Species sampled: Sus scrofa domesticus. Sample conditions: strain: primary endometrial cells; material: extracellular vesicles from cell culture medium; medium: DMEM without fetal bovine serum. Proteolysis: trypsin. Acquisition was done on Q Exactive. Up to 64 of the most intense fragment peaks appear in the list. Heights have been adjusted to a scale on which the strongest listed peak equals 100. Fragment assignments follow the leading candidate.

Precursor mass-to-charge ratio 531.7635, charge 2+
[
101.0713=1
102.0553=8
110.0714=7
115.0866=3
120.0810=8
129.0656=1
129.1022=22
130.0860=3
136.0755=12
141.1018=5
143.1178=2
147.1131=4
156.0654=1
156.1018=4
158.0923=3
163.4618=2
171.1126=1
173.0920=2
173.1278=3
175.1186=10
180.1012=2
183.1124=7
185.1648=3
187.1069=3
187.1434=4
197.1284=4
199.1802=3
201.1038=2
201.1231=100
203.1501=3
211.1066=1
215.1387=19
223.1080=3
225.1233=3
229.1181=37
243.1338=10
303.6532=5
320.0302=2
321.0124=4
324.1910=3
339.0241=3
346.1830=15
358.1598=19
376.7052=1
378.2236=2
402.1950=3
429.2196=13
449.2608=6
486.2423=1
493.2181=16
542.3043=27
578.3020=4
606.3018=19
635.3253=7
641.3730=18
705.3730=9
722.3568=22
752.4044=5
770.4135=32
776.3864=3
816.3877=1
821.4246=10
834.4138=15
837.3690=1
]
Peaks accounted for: 175.12 -> y1, 346.18 -> y4, 493.22 -> y5, 606.30 -> y6, 303.65 -> y6++, 705.37 -> y7, 834.41 -> y8, 229.12 -> b2, 358.16 -> b3, 158.09 -> y1-NH3, 429.22 -> y5-CH4SO, 542.30 -> y6-CH4SO, 641.37 -> y7-CH4SO, 770.41 -> y8-CH4SO, 211.11 -> b2-H2O, 201.12 -> a2, 215.14 -> internal-IE-CO, 225.12 -> internal-IE-H2O, 243.13 -> internal-IE, 102.06 -> immonium E
Peptide: DIEVIM[Oxidation]GGGR (90%)
Modified residues: oxidation on M6
Chemical formula: C43H75N13O16S
Precursor mass error: -4.8 ppm
Intensity explained: 66%
Backbone bonds with an ion: 6 of 9